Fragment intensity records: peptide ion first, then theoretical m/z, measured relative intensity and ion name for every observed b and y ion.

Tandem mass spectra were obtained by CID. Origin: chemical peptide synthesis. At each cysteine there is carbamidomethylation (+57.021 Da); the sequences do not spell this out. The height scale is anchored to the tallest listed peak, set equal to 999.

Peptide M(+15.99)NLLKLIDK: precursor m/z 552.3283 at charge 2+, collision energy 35
262.086 763 b2+
262.140 763 y2+
365.220 6 b6++
365.247 6 y6++
375.170 803 b3+
375.224 803 y3+
421.762 42 b7++
421.789 42 y7++
478.811 65 y8++
479.276 65 b8++
488.254 671 b4+
488.308 671 y4+
616.349 465 b5+
616.403 465 y5+
729.433 999 b6+
729.487 999 y6+
842.517 876 b7+
842.571 876 y7+
956.614 79 y8+
957.544 586 b8+

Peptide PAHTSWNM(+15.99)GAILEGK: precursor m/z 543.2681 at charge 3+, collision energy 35
167.092 3 y3++
169.097 24 b2+
204.106 205 b4++
204.134 205 y2+
223.634 6 y4++
247.622 13 b5++
280.176 33 y5++
306.156 63 b3+
333.177 90 y3+
340.661 40 b6++
344.205 20 y7++
397.683 186 b7++
407.204 93 b4+
417.723 200 y8++
446.261 439 y4+
471.200 397 b8++
474.745 284 y9++
494.236 260 b5+
499.711 175 b9++
535.230 451 b10++
559.345 746 y5+
567.784 84 y10++
591.772 251 b11++
611.300 58 y11++
630.382 272 y6+
648.314 114 b12++
661.824 61 y12++
680.315 142 b6+
687.404 999 y7+
712.835 211 b13++
730.354 79 y13++
741.346 64 b14++
765.872 69 y14++
794.358 108 b7+
834.439 169 y8+
941.393 14 b8+
948.482 37 y9+
998.415 9 b9+
1069.452 30 b10+
1182.536 4 b11+
1221.593 2 y11+
1322.641 1 y12+

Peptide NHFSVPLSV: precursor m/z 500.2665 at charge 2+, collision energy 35
205.118 225 y2+
252.109 6 b2+
318.202 12 y3+
341.669 20 b6++
398.211 37 b7++
399.178 15 b3+
415.255 999 y4+
441.727 819 b8++
443.245 17 y8++
486.210 20 b4+
514.324 17 y5+
585.278 814 b5+
601.356 5 y6+
682.331 17 b6+
748.424 7 y7+
795.415 502 b7+
882.447 139 b8+
885.483 1 y8+

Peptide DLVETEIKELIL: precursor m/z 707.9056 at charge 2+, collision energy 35
229.118 9 b2+
245.186 51 y2+
328.187 11 b3+
358.270 5 y3+
429.271 6 y7++
457.229 16 b4+
487.313 10 y4+
529.274 39 b9++
544.316 2 y9++
558.277 10 b5+
585.816 475 b10++
615.408 51 y5+
642.358 999 b11++
687.320 29 b6+
728.492 35 y6+
800.404 91 b7+
857.534 13 y7+
928.499 14 b8+
958.582 24 y8+
1057.541 114 b9+
1087.625 29 y9+
1170.625 452 b10+
1186.693 5 y10+
1283.709 34 b11+

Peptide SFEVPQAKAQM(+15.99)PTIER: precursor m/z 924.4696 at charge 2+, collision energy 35
304.162 22 y2+
364.150 179 b3+
417.246 20 y3+
444.235 3 b8++
463.219 74 b4+
481.242 2 y8++
518.293 8 y4+
543.783 5 b10++
545.290 13 y9++
560.271 9 b5+
580.808 37 y10++
615.346 275 y5+
617.300 15 b11++
644.838 34 y11++
688.330 26 b6+
693.364 999 y12++
716.350 5 b13++
742.898 407 y13++
759.367 93 b7+
762.381 101 y6+
807.419 109 y14++
837.414 11 b15++
887.462 29 b8+
890.440 140 y7+
958.499 75 b9+
961.477 408 y8+
1086.558 81 b10+
1089.572 212 y9+
1160.609 141 y10+
1233.593 84 b11+
1288.668 48 y11+
1330.646 2 b12+
1385.721 750 y12+
1431.694 8 b13+
1484.789 14 y13+
1544.778 15 b14+
1613.832 9 y14+
1673.820 52 b15+

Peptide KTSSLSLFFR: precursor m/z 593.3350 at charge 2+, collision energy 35
175.119 12 y1+
230.150 53 b2+
259.153 2 b5++
302.669 1 b6++
317.182 11 b3+
322.187 51 y2+
335.190 2 y5++
359.211 1 b7++
391.732 3 y6++
404.214 8 b4+
435.248 2 y7++
469.256 115 y3+
478.764 6 y8++
506.279 5 b9++
517.298 68 b5+
529.287 10 y9++
582.340 88 y4+
604.330 13 b6+
669.372 358 y5+
717.414 47 b7+
782.456 123 y6+
864.483 39 b8+
869.488 172 y7+
956.520 710 y8+
1011.551 41 b9+
1057.568 999 y9+

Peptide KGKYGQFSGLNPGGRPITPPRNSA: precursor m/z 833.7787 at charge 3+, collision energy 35
291.130 3 y3+
314.219 49 b3+
321.172 6 y6++
405.219 3 b7++
428.238 2 y8++
447.231 8 y4+
477.246 24 b9++
477.282 24 b4+
534.303 25 b5+
544.284 13 y5+
554.815 11 y10++
583.325 15 y11++
590.809 14 b11++
611.836 14 y12++
639.336 11 b12++
641.337 82 y6+
660.363 150 y13++
662.362 62 b6+
667.846 7 b13++
696.357 12 b14++
717.384 143 y14++
742.384 43 y7+
774.408 182 b15++
802.437 243 y16++
809.430 66 b7+
845.953 331 y17++
855.468 15 y8+
879.476 28 b17++
896.462 23 b8+
919.487 542 y18++
930.000 59 b18++
952.521 298 y9+
953.484 154 b9+
978.526 11 b19++
983.516 201 y19++
1012.027 999 y20++
1066.568 37 b10+
1093.559 931 y21++
1108.622 2 y10+
1157.606 66 y22++
1165.644 11 y11+
1180.611 80 b11+
1186.117 170 y23++
1205.641 8 b23++
1222.665 2 y12+
1277.664 3 b12+
1319.718 4 y13+
1334.685 4 b13+
1391.707 5 b14+
1546.845 4 y15+
1547.808 2 b15+
1644.860 1 b16+
1690.898 1 y17+
1757.945 1 b17+

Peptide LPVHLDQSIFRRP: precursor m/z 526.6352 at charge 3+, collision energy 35
211.144 83 b2+
224.139 1 b4++
272.172 8 y2+
288.174 2 y4++
310.213 43 b3+
338.195 1 b6++
344.716 5 y5++
388.232 5 y6++
402.224 2 b7++
428.273 5 y3+
445.740 12 b8++
447.271 65 b4+
452.262 514 y7++
502.282 3 b9++
509.775 238 y8++
560.355 32 b5+
566.317 440 y9++
575.341 3 y4+
634.847 999 y10++
675.382 205 b6+
684.381 678 y11++
688.425 2 y5+
731.917 12 b12++
732.907 340 y12++
775.457 6 y6+
803.441 2 b7+
890.473 4 b8+
903.516 42 y7+
1003.557 1 b9+
1018.543 2 y8+
1131.627 1 y9+

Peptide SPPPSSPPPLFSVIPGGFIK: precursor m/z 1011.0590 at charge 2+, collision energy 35
282.145 1 b3+
379.198 8 b4+
407.265 3 y3+
464.287 4 y4+
466.230 6 b5+
521.308 3 y5+
553.262 36 b6+
589.353 3 y11++
618.361 178 y6+
637.879 4 y12++
650.314 4 b7+
686.405 16 y13++
731.445 27 y7+
734.932 93 y14++
747.367 2 b8+
778.448 3 y15++
821.964 3 y16++
830.513 9 y8+
844.420 2 b9+
917.545 20 y9+
919.017 999 y18++
957.504 13 b10+
1064.614 19 y10+
1104.572 8 b11+
1177.698 5 y11+
1191.604 8 b12+
1274.751 14 y12+
1290.673 13 b13+
1371.803 38 y13+
1403.757 119 b14+
1468.856 305 y14+
1500.810 2 b15+
1555.888 29 y15+
1557.831 5 b16+
1614.853 1 b17+
1642.920 5 y16+
1739.973 34 y17+
1761.921 4 b18+
1837.026 38 y18+
1875.005 4 b19+

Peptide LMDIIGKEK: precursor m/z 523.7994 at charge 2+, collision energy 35
147.113 2 y1+
231.140 10 y4++
245.132 253 b2+
276.155 46 y2+
287.682 3 y5++
344.224 20 y6++
360.159 313 b3+
386.225 31 b7++
404.250 45 y3+
450.747 116 b8++
461.272 518 y4+
467.257 493 y8++
473.243 230 b4+
574.356 452 y5+
586.327 72 b5+
643.348 39 b6+
687.440 227 y6+
771.443 27 b7+
802.467 999 y7+
900.486 96 b8+
933.507 86 y8+

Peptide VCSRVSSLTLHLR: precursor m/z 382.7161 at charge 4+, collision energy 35
142.425 1 y3+++
144.605 1 y2++
175.119 12 y1+
180.120 1 y4+++
213.135 30 y3++
251.497 5 y6+++
252.123 8 b4++
260.106 45 b2+
269.677 17 y4++
280.508 4 y7+++
288.203 30 y2+
301.658 7 b5++
309.519 2 y8+++
320.200 27 y5++
342.542 2 y9+++
345.174 7 b6++
347.138 4 b3+
376.742 35 y6++
394.575 2 y10+++
414.220 17 b11+++
420.259 12 y7++
423.586 594 y11+++
425.262 62 y3+
463.775 22 y8++
476.930 999 y12+++
495.755 11 b9++
503.239 8 b4+
513.309 4 y9++
538.346 21 y4+
552.298 2 b10++
591.359 2 y10++
602.308 2 b5+
620.827 3 b11++
634.875 1 y11++
639.394 19 y5+
677.369 4 b12++
689.340 1 b6+
752.478 2 y6+
776.372 1 b7+
839.510 1 y7+
889.456 1 b8+
926.542 1 y8+

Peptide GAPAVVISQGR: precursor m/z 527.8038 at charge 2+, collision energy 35
175.119 10 y1+
226.119 13 b3+
232.140 103 y2+
297.156 47 b4+
330.195 1 y6++
360.199 202 y3+
396.224 242 b5+
415.248 1 y8++
447.231 311 y4+
463.775 999 y9++
495.293 203 b6+
499.293 2 y10++
560.315 229 y5+
608.377 279 b7+
659.383 336 y6+
695.409 181 b8+
758.452 78 y7+
823.467 112 b9+
829.489 13 y8+
880.489 24 b10+
926.542 12 y9+

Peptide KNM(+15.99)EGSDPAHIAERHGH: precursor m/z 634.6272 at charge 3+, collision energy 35
195.594 1 b3++
213.098 26 y2+
243.145 7 b2+
253.633 6 y4++
260.115 1 b4++
318.154 1 y5++
332.142 4 b6++
350.157 31 y3+
353.673 8 y6++
390.181 13 b3+
410.215 35 y7++
438.182 9 b8++
478.744 179 y8++
506.258 69 y4+
514.263 15 y9++
519.223 63 b4+
542.230 242 b10++
562.789 999 y10++
576.245 19 b5+
598.772 156 b11++
620.302 50 y11++
663.277 9 b6+
663.819 9 y12++
692.329 104 y13++
698.812 43 b13++
706.338 290 y6+
756.851 93 y14++
776.862 35 b14++
778.304 592 b7+
819.422 196 y7+
830.368 86 y15++
845.392 76 b15++
873.902 162 b16++
875.356 28 b8+
887.390 500 y16++
946.393 82 b9+
956.481 15 y8+
1027.518 1 y9+
1083.452 5 b10+
1124.571 31 y10+
1196.536 1 b11+
1239.598 1 y11+
1326.630 1 y12+
1396.616 1 b13+

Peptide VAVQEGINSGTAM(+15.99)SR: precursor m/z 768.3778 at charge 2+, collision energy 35
262.151 99 y2+
270.181 28 b3+
363.166 29 y7++
398.240 62 b4+
409.186 132 y3+
476.729 98 y9++
480.223 176 y4+
505.240 19 y10++
527.282 255 b5+
569.761 162 y11++
581.271 120 y5+
584.304 62 b6+
633.791 277 y12++
638.293 455 y6+
683.325 559 y13++
697.388 615 b7+
725.325 700 y7+
811.431 186 b8+
839.368 999 y8+
898.463 397 b9+
952.452 208 y9+
955.484 32 b10+
1009.473 668 y10+
1056.532 93 b11+
1127.569 92 b12+
1138.516 448 y11+
1266.574 112 y12+
1274.604 93 b13+
1361.637 68 b14+